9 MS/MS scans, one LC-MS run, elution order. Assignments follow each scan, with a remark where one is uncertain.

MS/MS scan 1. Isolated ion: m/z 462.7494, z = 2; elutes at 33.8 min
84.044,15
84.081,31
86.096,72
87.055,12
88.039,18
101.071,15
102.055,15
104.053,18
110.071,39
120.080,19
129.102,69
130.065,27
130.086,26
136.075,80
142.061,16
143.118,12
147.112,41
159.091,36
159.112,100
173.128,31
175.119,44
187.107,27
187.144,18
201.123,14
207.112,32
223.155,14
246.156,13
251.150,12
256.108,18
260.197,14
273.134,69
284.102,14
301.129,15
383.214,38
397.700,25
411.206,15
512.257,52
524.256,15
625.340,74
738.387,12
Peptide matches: unidentified

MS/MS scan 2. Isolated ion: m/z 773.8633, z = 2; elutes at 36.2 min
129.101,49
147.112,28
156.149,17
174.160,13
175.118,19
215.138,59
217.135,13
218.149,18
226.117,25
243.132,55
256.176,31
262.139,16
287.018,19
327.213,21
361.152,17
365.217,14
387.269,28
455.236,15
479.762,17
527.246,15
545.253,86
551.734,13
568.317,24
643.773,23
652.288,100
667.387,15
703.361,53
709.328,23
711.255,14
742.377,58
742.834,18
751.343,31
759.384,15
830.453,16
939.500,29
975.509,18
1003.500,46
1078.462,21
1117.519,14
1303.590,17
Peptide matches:
1) IEADGDDYVINGHK via the M+1 peak (very high)
Fragment assignments:
147.112 → y1
455.236 → y4
568.317 → y5
667.387 → y6
830.453 → y7
1117.519 → y10
1303.590 → y12
652.288 → y12(2+)
243.132 → b2
129.101 → y1-18
643.773 → y12-17(2+)
215.138 → a2

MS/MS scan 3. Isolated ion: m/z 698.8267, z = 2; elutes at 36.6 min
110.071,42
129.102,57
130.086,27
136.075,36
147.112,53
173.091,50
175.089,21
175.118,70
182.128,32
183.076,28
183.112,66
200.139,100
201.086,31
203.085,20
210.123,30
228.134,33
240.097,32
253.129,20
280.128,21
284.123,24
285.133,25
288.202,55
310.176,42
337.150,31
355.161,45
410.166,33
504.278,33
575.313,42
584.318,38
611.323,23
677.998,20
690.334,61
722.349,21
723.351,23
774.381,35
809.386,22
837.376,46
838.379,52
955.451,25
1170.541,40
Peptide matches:
1) EATGSLDM(ox)ASEIR via the M+1 peak (very high)
Fragment assignments:
175.118 → y1
288.202 → y2
504.278 → y4
575.313 → y5
722.349 → y6
837.376 → y7
201.086 → b2
183.076 → b2-18
284.123 → b3-18
173.091 → a2
723.351 → y6+i
838.379 → y7+i

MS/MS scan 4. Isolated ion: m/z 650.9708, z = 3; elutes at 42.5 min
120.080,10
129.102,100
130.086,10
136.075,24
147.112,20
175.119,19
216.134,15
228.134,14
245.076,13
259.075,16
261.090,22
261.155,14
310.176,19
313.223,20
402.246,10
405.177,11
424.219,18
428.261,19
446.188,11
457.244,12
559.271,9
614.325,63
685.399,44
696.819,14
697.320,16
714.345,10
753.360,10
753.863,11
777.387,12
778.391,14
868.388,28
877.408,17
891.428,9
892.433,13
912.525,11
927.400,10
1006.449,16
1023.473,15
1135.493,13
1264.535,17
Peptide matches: no reliable match

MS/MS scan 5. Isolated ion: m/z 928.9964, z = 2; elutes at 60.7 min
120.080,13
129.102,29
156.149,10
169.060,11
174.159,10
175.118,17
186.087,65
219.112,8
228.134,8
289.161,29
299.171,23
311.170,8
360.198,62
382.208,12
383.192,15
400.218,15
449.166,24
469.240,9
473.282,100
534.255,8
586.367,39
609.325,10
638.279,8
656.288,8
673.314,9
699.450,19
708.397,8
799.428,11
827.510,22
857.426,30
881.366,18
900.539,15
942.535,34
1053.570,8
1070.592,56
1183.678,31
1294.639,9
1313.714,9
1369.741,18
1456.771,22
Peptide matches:
1) ANLTSGEIQDQLILANR via the M+1 peak (very high)
Fragment assignments:
175.118 → y1
289.161 → y2
360.198 → y3
473.282 → y4
586.367 → y5
699.450 → y6
827.510 → y7
942.535 → y8
1070.592 → y9
1183.678 → y10
1369.741 → y12
1456.771 → y13
186.087 → b2
299.171 → b3
400.218 → b4
673.314 → b7
1053.570 → y9-17
169.060 → b2-17
382.208 → b4-18
383.192 → b4-17
469.240 → b5-18
656.288 → b7-17
228.134 → NL internal

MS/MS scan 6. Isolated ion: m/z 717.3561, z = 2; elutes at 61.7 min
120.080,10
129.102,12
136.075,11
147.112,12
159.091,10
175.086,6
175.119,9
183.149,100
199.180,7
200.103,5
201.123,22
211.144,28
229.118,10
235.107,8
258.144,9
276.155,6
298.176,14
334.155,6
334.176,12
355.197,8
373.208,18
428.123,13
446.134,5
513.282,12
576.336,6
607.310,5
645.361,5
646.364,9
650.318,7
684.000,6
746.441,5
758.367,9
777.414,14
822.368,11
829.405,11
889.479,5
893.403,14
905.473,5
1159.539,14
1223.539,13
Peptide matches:
1) VEGGWQGLSFPEK (very high)
Mass error: -0.7 ppm
Fragment assignments:
147.112 → y1
276.155 → y2
373.208 → y3
607.310 → y5
777.414 → y7
905.473 → y8
229.118 → b2
129.102 → y1-18
355.197 → y3-18
201.123 → a2
258.144 → a3
120.080 → immonium F
159.091 → immonium W

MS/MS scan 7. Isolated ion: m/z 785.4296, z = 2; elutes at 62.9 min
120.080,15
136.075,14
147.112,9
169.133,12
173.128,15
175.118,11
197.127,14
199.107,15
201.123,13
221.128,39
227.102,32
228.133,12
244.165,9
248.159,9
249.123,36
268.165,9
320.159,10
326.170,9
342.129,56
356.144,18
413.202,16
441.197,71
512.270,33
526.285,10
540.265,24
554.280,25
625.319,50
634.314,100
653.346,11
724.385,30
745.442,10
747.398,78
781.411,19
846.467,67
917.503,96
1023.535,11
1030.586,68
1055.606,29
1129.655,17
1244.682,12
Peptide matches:
1) ATLN(deam)NPNVDVASLIK (very low)
2) ATLNN(deam)PNVDVASLIK (very low)
3) PELEALSDSQVLIR (very low)
Fragment assignments (top candidate):
147.112 → y1
745.442 → y7
1055.606 → y10
268.165 → b3-18

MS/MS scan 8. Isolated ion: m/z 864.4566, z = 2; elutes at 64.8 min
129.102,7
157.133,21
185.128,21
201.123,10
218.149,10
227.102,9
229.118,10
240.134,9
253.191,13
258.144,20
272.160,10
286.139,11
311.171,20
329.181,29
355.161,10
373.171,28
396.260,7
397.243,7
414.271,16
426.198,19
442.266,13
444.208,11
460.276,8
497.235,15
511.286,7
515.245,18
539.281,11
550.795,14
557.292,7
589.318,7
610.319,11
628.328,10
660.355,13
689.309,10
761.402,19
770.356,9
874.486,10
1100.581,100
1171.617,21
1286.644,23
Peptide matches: no reliable match

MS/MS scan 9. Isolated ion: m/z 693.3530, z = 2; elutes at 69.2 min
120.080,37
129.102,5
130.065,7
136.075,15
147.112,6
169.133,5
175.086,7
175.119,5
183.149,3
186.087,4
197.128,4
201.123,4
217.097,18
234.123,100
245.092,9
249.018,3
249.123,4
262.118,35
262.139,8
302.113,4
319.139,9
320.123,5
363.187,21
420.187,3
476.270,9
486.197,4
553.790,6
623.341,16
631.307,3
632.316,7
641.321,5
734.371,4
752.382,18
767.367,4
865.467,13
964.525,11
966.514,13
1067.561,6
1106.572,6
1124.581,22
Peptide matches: unidentified

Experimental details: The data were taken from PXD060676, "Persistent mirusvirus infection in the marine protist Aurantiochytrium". Recorded for this sample: organism: Aurantiochytrium limacinum; strain: ATCC MYA-1381. Digestion protease: trypsin. Fragmentation: HCD; instrument: Orbitrap Fusion Lumos.